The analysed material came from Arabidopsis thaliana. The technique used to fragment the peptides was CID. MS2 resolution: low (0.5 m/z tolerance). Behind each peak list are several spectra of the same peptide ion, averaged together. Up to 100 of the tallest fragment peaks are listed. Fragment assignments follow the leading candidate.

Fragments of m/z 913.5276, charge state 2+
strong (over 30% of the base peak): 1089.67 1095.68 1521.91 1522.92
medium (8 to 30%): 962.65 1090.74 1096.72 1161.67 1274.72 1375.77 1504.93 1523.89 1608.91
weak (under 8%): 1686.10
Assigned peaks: 1095.68 y7+ | 1089.67 b7+ | 1274.72 b9+ | 1375.77 b10+ | 1090.74 b7+ M+1 | 1096.72 y7+ M+1
Assignment: [iTRAQ8plex]-AIELTEQANTK[iTRAQ8plex] (90%)
Modified residues: an iTRAQ 8-plex tag on the N-terminus and an iTRAQ 8-plex tag on K11
Chemical formula: C65[13C]14H136N20[15N]2O26
Explained intensity: 38%
Source protein: Small ribosomal subunit protein uS3c (rps3, P56798)
Residues: 148-158
Species: Arabidopsis thaliana
Order taken from the database: A1-L4, T5-Q7, A8-N9